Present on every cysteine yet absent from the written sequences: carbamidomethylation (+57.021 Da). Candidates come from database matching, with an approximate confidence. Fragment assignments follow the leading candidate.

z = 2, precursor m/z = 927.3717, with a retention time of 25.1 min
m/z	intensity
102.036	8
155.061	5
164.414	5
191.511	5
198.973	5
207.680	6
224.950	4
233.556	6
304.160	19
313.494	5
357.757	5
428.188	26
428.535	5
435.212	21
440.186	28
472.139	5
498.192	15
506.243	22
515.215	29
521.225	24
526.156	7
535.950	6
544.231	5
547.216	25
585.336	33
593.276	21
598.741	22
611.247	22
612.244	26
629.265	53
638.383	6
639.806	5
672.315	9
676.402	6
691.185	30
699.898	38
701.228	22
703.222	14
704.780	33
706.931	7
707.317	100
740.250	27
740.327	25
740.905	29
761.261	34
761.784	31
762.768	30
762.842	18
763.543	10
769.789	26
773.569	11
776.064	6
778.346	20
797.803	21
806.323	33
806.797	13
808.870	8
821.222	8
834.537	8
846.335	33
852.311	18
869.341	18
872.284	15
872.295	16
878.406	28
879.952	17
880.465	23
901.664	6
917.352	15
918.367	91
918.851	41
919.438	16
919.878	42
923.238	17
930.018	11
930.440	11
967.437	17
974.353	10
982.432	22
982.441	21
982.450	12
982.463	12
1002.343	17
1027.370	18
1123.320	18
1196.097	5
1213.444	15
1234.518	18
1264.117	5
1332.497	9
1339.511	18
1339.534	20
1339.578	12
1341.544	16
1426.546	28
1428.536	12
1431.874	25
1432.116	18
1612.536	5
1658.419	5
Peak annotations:
304.160  y2 +ER
506.243  y4 +AM
593.276  y5 +S
707.317  y6 +N
778.346  y7 +A
982.441  y9 +GF
1339.511  y11 +NY[Phospho]
1426.546  y12 +S
806.323  y14^2+ +GQ
428.188  b5
515.215  b6 +S
629.265  b7 +N
872.295  b8 +Y[Phospho]
704.780  y12-H2O^2+
797.803  y14-NH3^2+
498.192  b6-NH3
611.247  b7-H2O
612.244  b7-NH3
918.367  prec-H2O^2+
918.851  prec-NH3^2+
Best candidate: GNAGQSNY[Phospho]GFANSAMER
Assignment confidence: 99%
Formula: C72H109N24O30PS
Precursor mass error: +4.8 ppm
Backbone bonds with an ion: 10 of 16
Organism: Homo sapiens
Order taken from the database: G1-A3, G4-Q5, G9-F10, A14-M15, E16-R17

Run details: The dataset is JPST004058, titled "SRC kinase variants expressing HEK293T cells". The biological source of the sample is Homo sapiens. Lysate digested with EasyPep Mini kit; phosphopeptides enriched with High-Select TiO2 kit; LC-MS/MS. Sample conditions: strain: HEK293T; material: cell lysate; extract: TiO2 phosphopeptide enrichment. Protease: trypsin.